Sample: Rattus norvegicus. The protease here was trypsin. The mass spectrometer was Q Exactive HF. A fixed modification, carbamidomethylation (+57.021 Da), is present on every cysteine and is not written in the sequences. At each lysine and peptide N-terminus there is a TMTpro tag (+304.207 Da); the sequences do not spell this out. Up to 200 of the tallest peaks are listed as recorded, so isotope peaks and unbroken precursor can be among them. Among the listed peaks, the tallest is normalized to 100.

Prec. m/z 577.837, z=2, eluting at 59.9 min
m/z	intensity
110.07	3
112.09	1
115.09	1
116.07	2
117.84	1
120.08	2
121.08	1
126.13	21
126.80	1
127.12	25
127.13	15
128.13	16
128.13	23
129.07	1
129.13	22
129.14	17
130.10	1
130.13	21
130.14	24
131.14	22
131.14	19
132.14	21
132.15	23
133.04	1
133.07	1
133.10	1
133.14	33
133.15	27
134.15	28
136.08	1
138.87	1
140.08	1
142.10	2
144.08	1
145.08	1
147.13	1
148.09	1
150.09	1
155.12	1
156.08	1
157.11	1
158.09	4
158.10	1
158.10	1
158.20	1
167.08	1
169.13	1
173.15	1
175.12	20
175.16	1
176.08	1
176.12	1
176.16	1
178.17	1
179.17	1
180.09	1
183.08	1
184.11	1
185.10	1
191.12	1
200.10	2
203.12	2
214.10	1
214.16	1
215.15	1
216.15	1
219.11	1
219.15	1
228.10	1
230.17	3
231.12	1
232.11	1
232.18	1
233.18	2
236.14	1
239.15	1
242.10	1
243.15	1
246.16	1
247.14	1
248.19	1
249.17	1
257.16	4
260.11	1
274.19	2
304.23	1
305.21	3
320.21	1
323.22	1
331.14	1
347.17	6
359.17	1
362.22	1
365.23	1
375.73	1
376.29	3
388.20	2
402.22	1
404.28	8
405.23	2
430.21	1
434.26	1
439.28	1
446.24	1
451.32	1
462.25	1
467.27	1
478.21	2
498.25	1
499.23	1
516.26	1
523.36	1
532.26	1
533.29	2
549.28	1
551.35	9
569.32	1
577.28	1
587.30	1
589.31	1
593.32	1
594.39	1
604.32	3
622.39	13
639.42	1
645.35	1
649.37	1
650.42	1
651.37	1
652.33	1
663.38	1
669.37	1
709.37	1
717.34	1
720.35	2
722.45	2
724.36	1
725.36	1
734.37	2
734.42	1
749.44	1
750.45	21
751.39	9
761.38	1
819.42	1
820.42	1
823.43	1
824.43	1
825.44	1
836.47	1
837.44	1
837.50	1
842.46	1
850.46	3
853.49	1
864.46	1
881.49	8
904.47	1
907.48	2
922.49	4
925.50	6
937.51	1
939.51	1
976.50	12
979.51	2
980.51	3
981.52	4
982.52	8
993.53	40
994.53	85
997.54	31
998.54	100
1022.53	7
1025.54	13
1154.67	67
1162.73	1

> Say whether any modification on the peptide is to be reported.
The answer is no.

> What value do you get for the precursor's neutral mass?
1153.659 Da; that is (m/z − 1.00728) times 2.

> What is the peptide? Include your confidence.
VFAQMVR
ID confidence: 99%

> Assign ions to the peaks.
175.12 (y1) | 274.19 (y2) | 405.23 (y3) | 533.29 (y4) | 604.32 (y5) | 751.39 (y6) | 404.28 (b1) | 551.35 (b2) | 622.39 (b3) | 750.45 (b4) | 881.49 (b5) | 157.11 (y1-H2O) | 158.09 (y1-NH3) | 257.16 (y2-NH3) | 388.20 (y3-NH3) | 516.26 (y4-NH3) | 587.30 (y5-NH3) | 734.37 (y6-NH3) | 864.46 (b5-NH3) | 376.29 (a1) | 523.36 (a2) | 594.39 (a3) | 722.45 (a4) | 853.49 (a5) | 569.32 (precursor-NH3 2+) | 1154.67 (precursor) | 331.14 (internal-AQM) | 347.17 (internal-FAQ) | 359.17 (internal-QMV) | 430.21 (internal-AQMV) | 478.21 (internal-FAQM) | 112.09 (imm R-NH3) | 120.08 (imm F) | 305.21 (intact tag) | 126.13 (reporter) | 127.12 (reporter) | 127.13 (reporter) | 128.13 (reporter) | 128.13 (reporter) | 129.13 (reporter) | 129.14 (reporter) | 130.13 (reporter) | 130.14 (reporter) | 131.14 (reporter) | 131.14 (reporter) | 132.14 (reporter) | 132.15 (reporter) | 133.14 (reporter) | 133.15 (reporter) | 134.15 (reporter) | 121.08 (imm F M+1) | 176.12 (y1 M+1)

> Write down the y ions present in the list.
y1, y2, y3, y4, y5 and y6.

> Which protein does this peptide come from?
Synapsin-1 (Syn1, P09951), residues 228 to 234.

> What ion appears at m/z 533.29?
m/z 533.29 is y4: the last 4 residues (QMVR), charge 1+.